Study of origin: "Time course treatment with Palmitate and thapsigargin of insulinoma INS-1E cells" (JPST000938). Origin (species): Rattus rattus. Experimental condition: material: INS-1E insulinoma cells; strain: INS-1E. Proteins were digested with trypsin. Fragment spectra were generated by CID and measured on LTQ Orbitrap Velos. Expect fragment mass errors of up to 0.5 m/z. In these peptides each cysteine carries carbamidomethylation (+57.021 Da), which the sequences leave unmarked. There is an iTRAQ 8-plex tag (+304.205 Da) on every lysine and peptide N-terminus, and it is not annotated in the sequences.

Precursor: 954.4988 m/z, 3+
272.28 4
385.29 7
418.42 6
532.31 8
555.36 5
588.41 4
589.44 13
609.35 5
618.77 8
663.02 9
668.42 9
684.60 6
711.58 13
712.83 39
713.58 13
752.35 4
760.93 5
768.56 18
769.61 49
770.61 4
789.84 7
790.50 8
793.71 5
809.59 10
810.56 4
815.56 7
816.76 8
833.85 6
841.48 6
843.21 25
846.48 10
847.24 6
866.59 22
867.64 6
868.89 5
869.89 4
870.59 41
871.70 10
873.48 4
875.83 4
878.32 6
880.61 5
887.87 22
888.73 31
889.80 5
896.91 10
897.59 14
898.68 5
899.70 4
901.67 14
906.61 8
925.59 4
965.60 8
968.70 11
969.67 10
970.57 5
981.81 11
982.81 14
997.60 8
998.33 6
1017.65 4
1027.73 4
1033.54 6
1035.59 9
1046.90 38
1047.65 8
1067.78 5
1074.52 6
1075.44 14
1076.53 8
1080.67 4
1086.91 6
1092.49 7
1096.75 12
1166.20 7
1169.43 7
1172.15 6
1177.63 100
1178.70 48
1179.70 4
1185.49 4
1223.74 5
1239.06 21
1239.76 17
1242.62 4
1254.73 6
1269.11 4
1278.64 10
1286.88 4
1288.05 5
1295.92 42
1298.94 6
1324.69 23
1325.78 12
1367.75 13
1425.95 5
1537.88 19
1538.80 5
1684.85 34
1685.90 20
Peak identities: 272.28 (y2 +PR) | 385.29 (y3 +L) | 532.31 (y4 +F) | 752.35 (y6 +GY) | 809.59 (y7 +G) | 866.59 (y8 +G) | 965.60 (y9 +V) | 1080.67 (y10 +D) | 1177.63 (y11 +P) | 589.44 (y11++) | 1324.69 (y12 +F) | 663.02 (y12++) | 870.59 (b5) | 1254.73 (b9) | 1367.75 (b10 +I) | 712.83 (b11++ +G) | 1537.88 (b12 +L) | 769.61 (b12++) | 1684.85 (b13 +F) | 843.21 (b13++) | 1239.06 (b21++) | 1295.92 (b22++ +L) | 1046.90 (b18-H2O++) | 1096.75 (y21-H2O++ or b7) | 810.56 (y7 isotope) | 867.64 (y8 isotope) | 871.70 (b5 isotope) | 1178.70 (y11 isotope) | 1325.78 (y12 isotope) | 1538.80 (b12 isotope) | 1685.90 (b13 isotope)
ID: SLFAM(+15.99)PETGIGLFPDVGGGYFLPR (confident)
Molecular formula: C127[13C]7H201N30[15N]O36S
Monoisotopic mass: 2860.4776 Da
Precursor error: -1.1 ppm
Backbone bonds with an ion: 14 of 23
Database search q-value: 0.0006
Neutral mass: 2860.475 Da
Stretches of unproven order: S1-M5, P6-G9, G19-Y20, P23-R24